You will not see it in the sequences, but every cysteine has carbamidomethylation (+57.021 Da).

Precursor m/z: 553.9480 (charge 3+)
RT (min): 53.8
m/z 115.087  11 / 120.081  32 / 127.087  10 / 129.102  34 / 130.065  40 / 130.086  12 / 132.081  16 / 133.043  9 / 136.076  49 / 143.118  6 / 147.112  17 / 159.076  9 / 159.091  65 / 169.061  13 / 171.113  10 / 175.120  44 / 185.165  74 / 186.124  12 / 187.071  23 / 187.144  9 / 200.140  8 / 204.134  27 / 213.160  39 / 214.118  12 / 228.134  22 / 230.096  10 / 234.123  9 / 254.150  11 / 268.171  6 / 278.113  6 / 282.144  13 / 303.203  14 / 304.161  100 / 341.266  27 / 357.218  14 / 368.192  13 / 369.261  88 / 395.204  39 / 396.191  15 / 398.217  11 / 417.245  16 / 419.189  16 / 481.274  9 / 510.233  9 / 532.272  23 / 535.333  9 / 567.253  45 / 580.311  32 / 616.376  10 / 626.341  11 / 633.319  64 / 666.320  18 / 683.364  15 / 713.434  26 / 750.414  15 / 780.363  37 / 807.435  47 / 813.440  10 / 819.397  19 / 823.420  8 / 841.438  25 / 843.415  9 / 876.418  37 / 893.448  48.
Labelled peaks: 175.120 is y_1 | 304.161 is y_2 | 419.189 is y_3 | 532.272 is y_4 | 633.319 is y_5 | 819.397 is y_6 | 876.418 is y_7 | 369.261 is b_3 | 626.341 is b_5 | 683.364 is b_6 | 841.438 is b_8 | 127.087 is b_2-NH3++ | 823.420 is b_8-H2O | 341.266 is a_3 | 813.440 is a_8 | 133.043 is immonium C(cam) | 159.091 is immonium W
Candidate sequences:
1. RIVPCGTGWTLDER (99%)
Chemical formula: C71H114N22O22S | Share of listed intensity explained: 37% | Bond coverage: 10 of 13 | Order not shown by the fragments: R1-V3, P4-C5

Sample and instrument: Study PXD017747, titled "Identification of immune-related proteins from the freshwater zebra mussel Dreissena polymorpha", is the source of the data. organism=Dreissena polymorpha. The protein sample was treated with trypsin for digestion. These spectra were measured on Q Exactive HF.